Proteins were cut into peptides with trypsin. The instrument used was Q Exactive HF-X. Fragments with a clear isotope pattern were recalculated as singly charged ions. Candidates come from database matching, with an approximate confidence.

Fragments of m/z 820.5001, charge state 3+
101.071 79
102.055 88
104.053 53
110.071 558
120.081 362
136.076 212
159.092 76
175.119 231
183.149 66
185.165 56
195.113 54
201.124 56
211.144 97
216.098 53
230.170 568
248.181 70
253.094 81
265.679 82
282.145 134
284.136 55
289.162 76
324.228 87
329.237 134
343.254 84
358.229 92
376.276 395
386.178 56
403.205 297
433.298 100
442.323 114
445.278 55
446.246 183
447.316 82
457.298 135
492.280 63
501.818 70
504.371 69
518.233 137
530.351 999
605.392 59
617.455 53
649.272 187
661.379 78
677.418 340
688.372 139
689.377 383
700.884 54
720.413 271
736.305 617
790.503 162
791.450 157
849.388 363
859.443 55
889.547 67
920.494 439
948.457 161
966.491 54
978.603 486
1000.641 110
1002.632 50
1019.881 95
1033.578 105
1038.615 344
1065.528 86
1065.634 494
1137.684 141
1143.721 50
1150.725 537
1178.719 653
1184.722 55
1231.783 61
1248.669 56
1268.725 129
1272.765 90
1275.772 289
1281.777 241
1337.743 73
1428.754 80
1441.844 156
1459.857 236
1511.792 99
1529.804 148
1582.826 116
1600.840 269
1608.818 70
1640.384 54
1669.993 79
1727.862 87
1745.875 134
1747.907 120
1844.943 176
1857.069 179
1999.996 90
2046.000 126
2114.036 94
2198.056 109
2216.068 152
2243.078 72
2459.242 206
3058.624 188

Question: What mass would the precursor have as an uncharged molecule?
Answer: 2458.478 Da, the result of (m/z minus 1.00728) times 3.

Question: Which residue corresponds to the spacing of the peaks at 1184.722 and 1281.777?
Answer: Peak-to-peak difference 97.055; matches proline (P), residue mass 97.053.

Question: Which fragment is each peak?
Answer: 376.276 is y1 +K(tmt), 433.298 is y2 +G, 530.351 is y3 +P, 265.679 is y3²⁺, 677.418 is y4 +F, 790.503 is y5 +L, 1000.641 is y7 +PL, 1184.722 is y9 +PS, 1281.777 is y10 +P, 343.254 is b1 +(tmt)-L, 978.603 is b4 +YK(tmt)D, 1065.634 is b5 +S, 1178.719 is b6 +L, 1275.772 is b7 +P, 1459.857 is b9 +PS, 1669.993 is b11 +PL, 1441.844 is b9-H2O, 1150.725 is a6, 282.145 is internal PPS, 324.228 is internal PLL, 492.280 is internal PPSPL, 120.081 is imm F, 136.076 is imm Y, 230.170 is intact tag

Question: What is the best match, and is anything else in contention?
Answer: (tmt)-LYK(tmt)DSLPPSPLLFPGK(tmt) (0.99)

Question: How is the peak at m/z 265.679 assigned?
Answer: m/z 265.679 = y3²⁺; the last 3 residues (PGK), charge 2+.

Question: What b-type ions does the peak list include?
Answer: b1, b4, b5, b6, b7, b9 and b11.

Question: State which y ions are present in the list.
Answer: y1, y2, y3, y4, y5, y7, y9 and y10.